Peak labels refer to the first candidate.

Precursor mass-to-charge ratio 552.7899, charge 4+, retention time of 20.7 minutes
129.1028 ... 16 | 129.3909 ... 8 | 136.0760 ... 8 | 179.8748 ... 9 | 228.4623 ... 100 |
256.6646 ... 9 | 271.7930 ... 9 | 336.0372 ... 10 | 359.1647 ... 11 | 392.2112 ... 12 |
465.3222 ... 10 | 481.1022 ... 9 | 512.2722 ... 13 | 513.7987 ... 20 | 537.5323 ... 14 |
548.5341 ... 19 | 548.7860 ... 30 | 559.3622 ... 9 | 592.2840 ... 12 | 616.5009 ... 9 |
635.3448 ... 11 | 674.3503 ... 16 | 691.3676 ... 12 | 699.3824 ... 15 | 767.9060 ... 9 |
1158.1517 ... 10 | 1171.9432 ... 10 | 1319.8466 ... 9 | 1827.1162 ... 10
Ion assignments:
| m/z | ion |
|---|---|
| 548.7860 | p-NH3^4+ iso1 |
| 513.7987 | y8^2+ |
| 548.5341 | p-NH3^4+ |
| 674.3503 | b6 |
| 699.3824 | y11^2+ |
| 512.2722 | y12^3+ |
| 635.3448 | y10^2+ |
| 359.1647 | b3 |
| 767.9060 | y12^2+ |
| 136.0760 | Imm-Y |
Sequence: RSDLTTHQQDHLGKRPYR
Match confidence: 0.90
Mods: none
Precursor error: -0.1 ppm
Cleavages seen: 5 of 17
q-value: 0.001
Taxon: Homo sapiens
Order not shown by the fragments: R1-D3, L4-T6, Q9-D10, H11-R18

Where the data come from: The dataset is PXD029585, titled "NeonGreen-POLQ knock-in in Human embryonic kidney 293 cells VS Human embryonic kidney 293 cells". Biological source: Homo sapiens. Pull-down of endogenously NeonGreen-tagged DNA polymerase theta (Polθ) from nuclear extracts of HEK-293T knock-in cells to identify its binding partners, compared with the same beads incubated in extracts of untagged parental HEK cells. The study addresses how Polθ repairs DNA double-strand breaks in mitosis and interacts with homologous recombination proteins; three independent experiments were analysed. Sample conditions: strain: HEK-293T; material: nuclear extract; extract: mNeonGreen-Trap immunoprecipitation. Peptides were generated by digestion with trypsin. Precursors were fragmented using HCD; instrument: Orbitrap Exploris 480.